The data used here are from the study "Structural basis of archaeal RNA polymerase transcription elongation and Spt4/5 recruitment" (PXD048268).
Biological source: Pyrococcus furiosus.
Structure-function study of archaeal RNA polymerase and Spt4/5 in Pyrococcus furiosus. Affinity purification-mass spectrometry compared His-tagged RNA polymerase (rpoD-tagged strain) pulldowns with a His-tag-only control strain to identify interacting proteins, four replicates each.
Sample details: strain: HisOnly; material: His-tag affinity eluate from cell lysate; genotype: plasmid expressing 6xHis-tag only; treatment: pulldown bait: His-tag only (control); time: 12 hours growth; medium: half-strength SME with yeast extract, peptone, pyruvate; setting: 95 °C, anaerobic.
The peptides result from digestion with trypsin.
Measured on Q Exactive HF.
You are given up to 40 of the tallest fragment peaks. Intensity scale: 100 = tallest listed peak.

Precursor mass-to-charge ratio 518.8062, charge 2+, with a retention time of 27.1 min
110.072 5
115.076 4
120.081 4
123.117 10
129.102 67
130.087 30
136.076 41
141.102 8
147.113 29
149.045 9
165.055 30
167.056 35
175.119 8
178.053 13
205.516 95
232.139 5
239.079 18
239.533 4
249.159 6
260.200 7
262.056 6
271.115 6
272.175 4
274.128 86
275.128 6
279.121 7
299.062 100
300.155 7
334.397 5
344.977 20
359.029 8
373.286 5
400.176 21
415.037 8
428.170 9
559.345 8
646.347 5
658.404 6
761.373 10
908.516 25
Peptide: KSYVGELLK
Reliability: very strong
Modified residues: none; Calculated mass: 1035.5964 Da; Precursor mass error: +1.3 ppm; Explained intensity: 28%; Bonds covered: 6 of 8; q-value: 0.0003; From protein: Large ribosomal subunit protein eL15 (rpl15e, Q8U2F9); Taxon: Pyrococcus furiosus; Residues whose order the peaks leave open: S2-Y3, G5-E6
Peak annotations: y(1)-H2O = 129.102 | y(1)-NH3 = 130.087 | immonium Y = 136.076 | y(1) = 147.113 | y(2) = 260.200 | y(3) = 373.286 | y(5) = 559.345 | y(6) = 658.404 | y(8) = 908.516